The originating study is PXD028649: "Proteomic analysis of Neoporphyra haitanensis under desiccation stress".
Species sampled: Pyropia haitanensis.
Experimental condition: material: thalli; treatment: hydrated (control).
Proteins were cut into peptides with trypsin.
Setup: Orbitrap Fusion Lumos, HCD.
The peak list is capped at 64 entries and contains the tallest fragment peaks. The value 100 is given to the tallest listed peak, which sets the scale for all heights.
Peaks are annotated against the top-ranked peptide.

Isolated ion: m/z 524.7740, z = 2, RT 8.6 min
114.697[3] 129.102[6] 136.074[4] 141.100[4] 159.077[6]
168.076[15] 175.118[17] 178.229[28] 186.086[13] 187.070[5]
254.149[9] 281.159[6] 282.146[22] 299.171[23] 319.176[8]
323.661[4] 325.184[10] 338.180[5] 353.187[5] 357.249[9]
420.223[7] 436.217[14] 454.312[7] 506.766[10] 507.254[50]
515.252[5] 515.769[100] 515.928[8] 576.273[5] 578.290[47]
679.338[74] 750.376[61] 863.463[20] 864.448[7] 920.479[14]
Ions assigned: 175.118 y1 +R; 319.176 y3 +GS; 420.223 y4 +T; 507.254 y5 +S; 578.290 y6 +A; 679.338 y7 +T; 750.376 y8 +A; 863.463 y9 +L; 920.479 y10 +G; 186.086 b2 +QG; 299.171 b3 +L; 168.076 b2-H2O; 281.159 b3-H2O; 282.146 b3-NH3; 353.187 b4-NH3; 515.769 precursor-H2O^2+; 159.077 internal AS
Call: QGLATASTGSR, very strong
Monoisotopic mass: 1047.5309 Da
Share of listed intensity explained: 77%
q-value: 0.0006
From protein: Uncharacterized protein (I4F81_004599, A0ACC3BWQ8)
Location: 97-107
Precursor neutral mass: 1047.533 Da
Order taken from the database: G9-S10